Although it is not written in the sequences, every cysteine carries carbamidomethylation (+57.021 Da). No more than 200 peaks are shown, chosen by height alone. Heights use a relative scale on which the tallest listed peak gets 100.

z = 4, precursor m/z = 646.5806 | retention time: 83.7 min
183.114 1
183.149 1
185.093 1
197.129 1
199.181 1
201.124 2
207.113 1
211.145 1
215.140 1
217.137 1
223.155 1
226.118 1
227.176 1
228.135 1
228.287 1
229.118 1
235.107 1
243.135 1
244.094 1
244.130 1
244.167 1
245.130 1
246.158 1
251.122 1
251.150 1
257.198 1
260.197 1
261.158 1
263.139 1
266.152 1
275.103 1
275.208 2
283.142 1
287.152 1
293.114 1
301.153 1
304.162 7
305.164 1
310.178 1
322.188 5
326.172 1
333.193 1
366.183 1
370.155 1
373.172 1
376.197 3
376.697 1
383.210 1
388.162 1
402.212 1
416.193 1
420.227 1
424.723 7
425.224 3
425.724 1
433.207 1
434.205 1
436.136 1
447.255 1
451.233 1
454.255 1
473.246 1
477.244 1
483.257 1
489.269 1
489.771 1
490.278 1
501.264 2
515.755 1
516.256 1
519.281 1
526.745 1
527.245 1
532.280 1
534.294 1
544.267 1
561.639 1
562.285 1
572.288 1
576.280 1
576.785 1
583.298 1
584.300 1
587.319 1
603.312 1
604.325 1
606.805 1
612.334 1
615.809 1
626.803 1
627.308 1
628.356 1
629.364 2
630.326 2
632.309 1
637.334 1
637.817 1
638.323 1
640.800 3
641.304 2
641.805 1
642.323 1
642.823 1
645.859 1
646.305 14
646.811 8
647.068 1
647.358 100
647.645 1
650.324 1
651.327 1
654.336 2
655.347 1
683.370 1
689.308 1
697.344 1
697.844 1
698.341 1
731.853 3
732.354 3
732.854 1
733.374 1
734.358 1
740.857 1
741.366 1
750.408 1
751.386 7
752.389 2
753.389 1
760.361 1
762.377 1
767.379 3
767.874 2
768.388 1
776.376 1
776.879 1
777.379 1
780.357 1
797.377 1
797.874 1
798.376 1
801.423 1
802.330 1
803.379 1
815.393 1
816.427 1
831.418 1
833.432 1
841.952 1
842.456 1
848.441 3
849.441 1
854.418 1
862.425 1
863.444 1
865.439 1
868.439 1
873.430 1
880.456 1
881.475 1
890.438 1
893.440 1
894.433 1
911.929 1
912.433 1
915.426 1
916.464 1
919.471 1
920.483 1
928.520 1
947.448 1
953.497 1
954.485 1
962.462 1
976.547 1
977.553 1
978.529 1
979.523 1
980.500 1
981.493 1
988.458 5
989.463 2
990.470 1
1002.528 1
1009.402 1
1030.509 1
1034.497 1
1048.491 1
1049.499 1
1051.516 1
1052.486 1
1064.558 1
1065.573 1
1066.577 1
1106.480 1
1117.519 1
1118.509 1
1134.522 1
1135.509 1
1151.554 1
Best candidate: YSHLADDLHVEISAIAPPAEAHAR - confident
Bond coverage: 18 of 23
Precursor neutral mass: 2582.293 Da
Residues the ladder does not order: Y1-H3, L4-A5, A23-R24
Fragment assignments:
ion	m/z
y2+	246.158
y3+	383.210
y4+	454.255
y5+	583.298
y6+	654.336
y7+	751.386
y7++	376.197
y8+	848.441
y8++	424.723
y9+	919.471
b3+	388.162
b5+	572.288
b7+	802.330
b8+	915.426
b9+	1052.486
b9++	526.745
b10+	1151.554
b10++	576.280
b11++	640.800
b12++	697.344
b13++	740.857
b14++	776.376
b16++	868.439
b21+++	734.358
y5-H2O++	283.142
y7-H2O+	733.374
y8-NH3+	831.418
y9-H2O++	451.233
b3-H2O+	370.155
b13-H2O++	731.853
b14-H2O++	767.379
precursor-NH3++++	642.323
internal IS-H2O	183.114
internal IS	201.124
internal EI-CO	215.140
internal HL-CO	223.155
internal DL	229.118
internal EI	243.135
internal HL	251.150
internal APP	266.152
internal HLA	322.188
y7++ iso1	376.697
y8++ iso1	425.224
y8++ iso2	425.724
b9++ iso1	527.245
b10++ iso1	576.785
y5+ iso1	584.300
b11++ iso1	641.304
b11++ iso2	641.805
b12++ iso1	697.844
b12++ iso2	698.341
b13-H2O++ iso1	732.354
b13-H2O++ iso2	732.854
b13++ iso1	741.366
y7+ iso1	752.389
y7+ iso2	753.389
b14-H2O++ iso1	767.874
b14++ iso1	776.879
b14++ iso2	777.379
y8+ iso1	849.441

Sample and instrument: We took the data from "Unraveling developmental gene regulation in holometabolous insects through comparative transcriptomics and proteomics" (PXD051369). The biological source of the sample is Bombyx mori. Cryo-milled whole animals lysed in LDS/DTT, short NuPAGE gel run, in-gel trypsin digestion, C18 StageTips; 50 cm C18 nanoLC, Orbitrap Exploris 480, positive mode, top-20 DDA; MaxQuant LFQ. Recorded for this sample: material: whole animal; time: pupa, day 3 post-pupation; stage: pupa. The protease here was trypsin. MS/MS on Orbitrap Exploris 480, fragmentation by HCD.